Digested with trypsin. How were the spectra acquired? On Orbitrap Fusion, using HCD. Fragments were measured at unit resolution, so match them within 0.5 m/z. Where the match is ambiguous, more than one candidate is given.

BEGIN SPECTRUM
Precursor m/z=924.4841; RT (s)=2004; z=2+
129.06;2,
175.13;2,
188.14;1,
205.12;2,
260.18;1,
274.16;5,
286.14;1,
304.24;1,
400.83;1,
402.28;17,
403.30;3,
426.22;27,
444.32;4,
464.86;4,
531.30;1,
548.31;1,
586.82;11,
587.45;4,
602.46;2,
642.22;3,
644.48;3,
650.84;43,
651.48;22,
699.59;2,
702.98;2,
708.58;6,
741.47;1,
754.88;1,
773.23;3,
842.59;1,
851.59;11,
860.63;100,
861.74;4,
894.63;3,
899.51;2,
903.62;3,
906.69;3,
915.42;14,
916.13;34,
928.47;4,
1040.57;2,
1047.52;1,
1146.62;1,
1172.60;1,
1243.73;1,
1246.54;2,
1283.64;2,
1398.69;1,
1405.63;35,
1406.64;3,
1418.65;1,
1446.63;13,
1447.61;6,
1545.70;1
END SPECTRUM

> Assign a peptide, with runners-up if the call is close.
FGVEDGSVEGLRAEVRK (99%)

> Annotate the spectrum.
m/z 402.28: y3
m/z 403.30: y3+i
m/z 464.86: y8(2+)
m/z 531.30: y4
m/z 587.45: b6-H2O
m/z 602.46: y5
m/z 650.84: y12(2+)
m/z 708.58: y13(2+)
m/z 915.42: precursor-H2O(2+)
m/z 928.47: y8
m/z 1246.54: b12
m/z 1446.63: b14
m/z 1447.61: b14+i
m/z 1545.70: b15

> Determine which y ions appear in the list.
y3, y4, y5, y8, y12 and y13.

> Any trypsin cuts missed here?
The chain stayed uncut after R12 and R16, which makes 2.

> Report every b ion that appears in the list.
b12, b14 and b15.